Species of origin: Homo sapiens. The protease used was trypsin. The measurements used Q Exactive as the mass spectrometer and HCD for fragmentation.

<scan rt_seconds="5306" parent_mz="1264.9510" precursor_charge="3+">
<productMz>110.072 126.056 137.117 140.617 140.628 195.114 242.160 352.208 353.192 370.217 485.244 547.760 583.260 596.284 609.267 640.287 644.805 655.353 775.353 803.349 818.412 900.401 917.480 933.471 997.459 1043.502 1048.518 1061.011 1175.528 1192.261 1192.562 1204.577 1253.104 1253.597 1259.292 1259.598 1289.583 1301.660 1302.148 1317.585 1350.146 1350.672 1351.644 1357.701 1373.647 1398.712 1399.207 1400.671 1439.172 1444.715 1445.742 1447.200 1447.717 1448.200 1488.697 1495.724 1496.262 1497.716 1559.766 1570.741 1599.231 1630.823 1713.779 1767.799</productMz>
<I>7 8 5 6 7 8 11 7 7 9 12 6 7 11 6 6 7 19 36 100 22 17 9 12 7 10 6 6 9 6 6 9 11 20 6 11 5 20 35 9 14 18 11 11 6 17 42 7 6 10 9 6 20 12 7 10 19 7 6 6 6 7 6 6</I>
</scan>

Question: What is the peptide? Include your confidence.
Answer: YGPQYGHPPPPPPPPEYGPHADSPVLMVYGLDQSK[Label:13C(6)15N(2)]
Chance of being right: 99%
Close rivals: none

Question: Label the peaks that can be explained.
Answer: 803.349 b7 | 1399.207 y26++ 13C | 775.353 a7 | 818.412 y7 | 1301.660 y24++ | 1253.597 y23++ 13C | 655.353 y6 | 1398.712 y26++ | 900.401 b8 | 1350.146 y25++ | 485.244 y4 | 242.160 y2 | 1357.701 y12 | 596.284 b11++ | 1253.104 y23++ | 1495.724 y28++ | 917.480 y8 | 1204.577 y22++ | 370.217 y3 | 195.114 internal PP | 110.072 imm H | 644.805 b12++ | 997.459 b9 | 583.260 internal PQYGH | 352.208 y3-H2O | 1630.823 y15 | 353.192 y3-NH3 | 1559.766 y14 | 1048.518 y9 | 547.760 b10++ | 1259.292 p-NH3+++ | 609.267 b5 | 1767.799 b33-NH3++ | 1447.200 y27++ | 137.117 y1-H2O

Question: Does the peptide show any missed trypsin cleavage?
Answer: No site was missed.